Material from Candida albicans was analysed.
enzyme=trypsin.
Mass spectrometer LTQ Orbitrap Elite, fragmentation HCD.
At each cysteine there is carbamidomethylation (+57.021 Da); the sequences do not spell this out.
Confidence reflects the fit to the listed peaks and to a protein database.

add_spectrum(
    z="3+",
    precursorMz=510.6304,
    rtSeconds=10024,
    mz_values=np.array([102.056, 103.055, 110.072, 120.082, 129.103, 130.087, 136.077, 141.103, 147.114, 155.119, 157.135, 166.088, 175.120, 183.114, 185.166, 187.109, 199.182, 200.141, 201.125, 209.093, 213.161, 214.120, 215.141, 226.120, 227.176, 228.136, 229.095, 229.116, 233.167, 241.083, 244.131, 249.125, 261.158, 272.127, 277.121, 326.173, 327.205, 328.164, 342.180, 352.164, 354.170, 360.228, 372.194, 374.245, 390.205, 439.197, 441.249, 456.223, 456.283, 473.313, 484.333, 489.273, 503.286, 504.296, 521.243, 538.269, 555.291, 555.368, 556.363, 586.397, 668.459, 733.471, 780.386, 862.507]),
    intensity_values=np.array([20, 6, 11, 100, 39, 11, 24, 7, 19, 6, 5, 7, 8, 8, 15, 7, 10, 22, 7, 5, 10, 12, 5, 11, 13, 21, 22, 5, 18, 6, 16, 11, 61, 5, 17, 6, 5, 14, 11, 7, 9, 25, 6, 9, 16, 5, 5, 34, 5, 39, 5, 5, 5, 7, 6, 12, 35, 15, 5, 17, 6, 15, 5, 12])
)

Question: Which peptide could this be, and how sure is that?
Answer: NLNNVIEFILVNK (almost certain)

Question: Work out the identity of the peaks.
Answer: 147.114 y1 | 261.158 y2 | 360.228 y3 | 473.313 y4 | 586.397 y5 | 733.471 y6 | 862.507 y7 | 228.136 b2 | 342.180 b3 | 456.223 b4 | 555.291 b5 | 129.103 y1-H2O | 130.087 y1-NH3 | 244.131 y2-NH3 | 456.283 y4-NH3 | 439.197 b4-NH3 | 538.269 b5-NH3 | 780.386 b7-NH3 | 200.141 a2 | 185.166 int VI-CO | 199.182 int IL-CO | 213.161 int VI | 214.120 int NV | 227.176 int IL | 229.095 int NN | 249.125 int EF-CO | 277.121 int EF | 327.205 int NVI | 328.164 int NNV | 372.194 int IEF-H2O | 374.245 int FIL | 390.205 int IEF | 441.249 int LNNV | 489.273 int VIEF | 102.056 E immonium | 120.082 F immonium

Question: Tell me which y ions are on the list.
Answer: y1, y2, y3, y4, y5, y6 and y7.

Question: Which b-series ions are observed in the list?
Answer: b2, b3, b4 and b5.

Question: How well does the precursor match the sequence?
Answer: The m/z calculates to 510.6277, so the error is +5.3 ppm.